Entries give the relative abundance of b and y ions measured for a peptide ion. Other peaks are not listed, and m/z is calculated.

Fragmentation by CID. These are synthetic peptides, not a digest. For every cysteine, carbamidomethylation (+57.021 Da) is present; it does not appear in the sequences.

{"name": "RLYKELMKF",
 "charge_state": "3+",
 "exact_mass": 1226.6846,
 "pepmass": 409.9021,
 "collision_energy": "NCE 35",
 "peaks": [[934.518,53,"b7"],[690.393,26,"b5"],[667.348,92,"y5"],[561.351,263,"b4"],[538.306,171,"y4"],[536.299,53,"y8(2+)"],[531.810,552,"b8(2+)"],[467.763,131,"b7(2+)"],[433.256,263,"b3"],[425.222,92,"y3"],[402.242,118,"b6(2+)"],[398.225,184,"y6(2+)"],[345.700,315,"b5(2+)"],[334.178,13,"y5(2+)"],[294.181,210,"y2"],[281.179,66,"b4(2+)"],[270.192,66,"b2"],[217.132,105,"b3(2+)"],[166.086,999,"y1"]]}

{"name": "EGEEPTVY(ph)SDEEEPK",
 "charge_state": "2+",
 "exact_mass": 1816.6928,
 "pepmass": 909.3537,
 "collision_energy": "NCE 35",
 "peaks": [[1671.595,20,"b14"],[1574.542,90,"b13"],[1502.593,20,"y12"],[1445.499,20,"b12"],[1373.551,789,"y11"],[1316.457,30,"b11"],[1276.498,80,"y10"],[1187.414,60,"b10"],[1175.450,200,"y9"],[1076.382,859,"y8"],[1072.387,50,"b9"],[985.355,30,"b8"],[844.832,140,"y14(2+)"],[833.352,350,"y7"],[816.322,80,"y13(2+)"],[751.800,60,"y12(2+)"],[746.320,130,"y6"],[742.325,180,"b7"],[687.279,999,"y11(2+)"],[643.257,20,"b6"],[638.753,70,"y10(2+)"],[631.293,160,"y5"],[588.229,10,"y9(2+)"],[542.209,30,"b5"],[538.695,30,"y8(2+)"],[502.251,70,"y4"],[445.157,70,"b4"],[373.208,30,"y3"],[316.114,20,"b3"]]}

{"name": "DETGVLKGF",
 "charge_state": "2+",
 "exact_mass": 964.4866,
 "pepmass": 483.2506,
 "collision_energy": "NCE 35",
 "peaks": [[800.415,150,"b8"],[743.393,240,"b7"],[721.424,999,"y7"],[620.377,609,"y6"],[615.298,250,"b6"],[563.355,160,"y5"],[502.214,380,"b5"],[464.287,779,"y4"],[425.737,20,"y8(2+)"],[403.146,70,"b4"],[400.711,40,"b8(2+)"],[361.216,150,"y7(2+)"],[351.203,330,"y3"],[346.124,310,"b3"],[282.181,20,"y5(2+)"],[245.077,619,"b2"],[223.108,270,"y2"],[166.086,110,"y1"]]}

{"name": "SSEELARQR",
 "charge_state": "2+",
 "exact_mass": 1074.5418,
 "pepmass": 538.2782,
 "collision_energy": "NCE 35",
 "peaks": [[901.485,319,"y7"],[773.379,268,"b7"],[772.442,31,"y6"],[643.400,72,"y5"],[617.278,51,"b6"],[546.241,31,"b5"],[530.316,876,"y4"],[494.762,134,"y8(2+)"],[459.279,113,"y3"],[451.246,185,"y7(2+)"],[433.157,155,"b4"],[387.193,999,"b7(2+)"],[322.204,659,"y5(2+)"],[304.114,103,"b3"],[303.178,247,"y2"],[265.662,31,"y4(2+)"],[175.119,268,"y1"]]}

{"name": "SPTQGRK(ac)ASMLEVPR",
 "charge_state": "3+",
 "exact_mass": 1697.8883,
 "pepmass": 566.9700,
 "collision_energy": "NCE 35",
 "peaks": [[1086.536,70,"b10"],[955.496,60,"b9"],[902.476,60,"y8"],[868.464,70,"b8"],[831.439,360,"y7"],[806.435,70,"y14(2+)"],[797.426,60,"b7"],[762.896,40,"b14(2+)"],[757.909,529,"y13(2+)"],[744.407,310,"y6"],[714.369,140,"b13(2+)"],[707.385,480,"y12(2+)"],[664.835,310,"b12(2+)"],[643.356,559,"y11(2+)"],[627.321,40,"b6"],[614.845,120,"y10(2+)"],[613.367,749,"y5"],[600.314,340,"b11(2+)"],[543.772,390,"b10(2+)"],[536.795,10,"y9(2+)"],[500.283,999,"y4"],[478.251,240,"b9(2+)"],[471.220,20,"b5"],[451.742,70,"y8(2+)"],[434.735,310,"b8(2+)"],[416.223,40,"y7(2+)"],[414.198,70,"b4"],[399.217,80,"b7(2+)"],[372.707,60,"y6(2+)"],[371.240,310,"y3"],[307.187,60,"y5(2+)"],[286.140,30,"b3"],[272.172,110,"y2"],[185.092,60,"b2"],[175.119,20,"y1"]]}

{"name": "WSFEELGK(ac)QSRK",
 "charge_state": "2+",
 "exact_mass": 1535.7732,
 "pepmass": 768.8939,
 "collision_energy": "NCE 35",
 "peaks": [[1390.675,90,"b11"],[1350.701,60,"y11"],[1263.669,170,"y10"],[1234.574,30,"b10"],[1147.542,50,"b9"],[1116.601,270,"y9"],[1019.483,70,"b8"],[987.558,509,"y8"],[858.516,599,"y7"],[849.378,30,"b7"],[792.356,100,"b6"],[745.432,999,"y6"],[695.841,110,"b11(2+)"],[688.410,190,"y5"],[679.272,130,"b5"],[675.854,509,"y11(2+)"],[632.338,659,"y10(2+)"],[617.791,100,"b10(2+)"],[574.275,40,"b9(2+)"],[558.804,100,"y9(2+)"],[550.230,120,"b4"],[518.305,250,"y4"],[510.245,20,"b8(2+)"],[494.283,100,"y8(2+)"],[429.761,50,"y7(2+)"],[421.187,50,"b3"],[390.246,200,"y3"],[373.219,40,"y6(2+)"],[303.214,40,"y2"],[274.119,40,"b2"]]}

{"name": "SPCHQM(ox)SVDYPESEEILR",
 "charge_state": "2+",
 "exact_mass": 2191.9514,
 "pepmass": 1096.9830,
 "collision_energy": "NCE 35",
 "peaks": [[1905.763,13,"b16"],[1848.843,51,"y15"],[1792.679,26,"b15"],[1711.784,51,"y14"],[1663.636,51,"b14"],[1583.726,141,"y13"],[1447.562,51,"b12"],[1436.690,282,"y12"],[1349.658,141,"y11"],[1250.590,423,"y10"],[1221.466,474,"b10"],[1135.563,986,"y9"],[1058.403,666,"b9"],[1053.467,179,"y17(2+)"],[1009.927,13,"b17(2+)"],[1004.941,359,"y16(2+)"],[972.500,986,"y8"],[943.376,141,"b8"],[924.925,999,"y15(2+)"],[875.447,115,"y7"],[856.396,64,"y14(2+)"],[844.308,26,"b7"],[792.367,26,"y13(2+)"],[767.800,13,"b13(2+)"],[757.276,64,"b6"],[746.404,154,"y6"],[724.284,26,"b12(2+)"],[675.333,38,"y11(2+)"],[659.372,26,"y5"],[611.237,64,"b10(2+)"],[610.240,77,"b5"],[568.285,26,"y9(2+)"],[530.330,102,"y4"],[529.705,26,"b9(2+)"],[482.182,90,"b4"],[401.287,51,"y3"],[345.123,38,"b3"]]}

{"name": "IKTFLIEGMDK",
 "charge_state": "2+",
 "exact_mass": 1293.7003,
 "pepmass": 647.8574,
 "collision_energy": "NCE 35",
 "peaks": [[1148.602,90,"b10"],[1053.529,999,"y9"],[1033.575,40,"b9"],[952.481,280,"y8"],[902.535,10,"b8"],[845.513,70,"b7"],[805.412,140,"y7"],[716.471,100,"b6"],[692.328,160,"y6"],[603.386,110,"b5"],[591.315,250,"y10(2+)"],[579.244,120,"y5"],[574.805,20,"b10(2+)"],[517.291,30,"b9(2+)"],[490.302,40,"b4"],[450.202,120,"y4"],[403.210,10,"y7(2+)"],[393.180,10,"y3"],[346.668,10,"y6(2+)"],[343.234,50,"b3"],[262.140,20,"y2"],[242.186,180,"b2"]]}